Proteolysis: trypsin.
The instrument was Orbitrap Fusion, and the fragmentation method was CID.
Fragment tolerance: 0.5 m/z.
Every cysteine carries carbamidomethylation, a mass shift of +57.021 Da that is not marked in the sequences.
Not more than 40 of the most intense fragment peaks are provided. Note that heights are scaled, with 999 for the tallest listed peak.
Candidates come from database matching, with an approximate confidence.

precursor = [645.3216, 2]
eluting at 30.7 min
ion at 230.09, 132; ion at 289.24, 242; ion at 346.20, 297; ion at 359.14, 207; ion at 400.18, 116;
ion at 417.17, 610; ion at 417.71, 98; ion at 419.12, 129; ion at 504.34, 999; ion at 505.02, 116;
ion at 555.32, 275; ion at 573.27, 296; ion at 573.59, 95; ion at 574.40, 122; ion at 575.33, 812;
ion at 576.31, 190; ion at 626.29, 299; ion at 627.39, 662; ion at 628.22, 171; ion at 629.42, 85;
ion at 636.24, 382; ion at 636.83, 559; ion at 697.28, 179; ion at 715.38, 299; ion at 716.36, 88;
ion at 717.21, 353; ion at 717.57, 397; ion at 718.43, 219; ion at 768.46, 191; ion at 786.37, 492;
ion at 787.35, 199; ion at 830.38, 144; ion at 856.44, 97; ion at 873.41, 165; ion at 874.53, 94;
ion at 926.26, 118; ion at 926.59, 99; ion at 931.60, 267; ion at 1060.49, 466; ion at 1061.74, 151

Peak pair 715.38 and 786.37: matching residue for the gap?
Subtraction gives 70.99, which matches the residue mass of alanine (A) (71.04).

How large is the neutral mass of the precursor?
1288.629 Da = 2 × (m/z − 1.00728).

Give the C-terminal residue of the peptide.
R = arginine.

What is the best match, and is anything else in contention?
1. TQETLAAASAGNR, probability 0.99

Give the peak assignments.
289.24 = y2, 346.20 = y3, 417.17 = y4, 504.34 = y5, 575.33 = y6, 717.57 = y8, 830.38 = y9, 931.60 = y10, 1060.49 = y11, 230.09 = b2, 359.14 = b3, 573.27 = b5, 715.38 = b7, 786.37 = b8, 873.41 = b9, 400.18 = y4-NH3, 555.32 = b5-H2O, 626.29 = b6-H2O, 697.28 = b7-H2O, 768.46 = b8-H2O, 856.44 = b9-NH3, 636.24 = p-H2O++, 576.31 = y6 13C, 716.36 = b7 13C, 718.43 = y8 13C, 787.35 = b8 13C, 874.53 = b9 13C

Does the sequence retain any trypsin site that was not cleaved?
No, none.

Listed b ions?
b2, b3, b5, b7, b8 and b9.

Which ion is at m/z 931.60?
m/z 931.60, ion y10, the last 10 residues (TLAAASAGNR), charge 1+.

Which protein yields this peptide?
Uncharacterized protein (AB1Y20_003619, A0AB34J725), residues 1027 to 1039.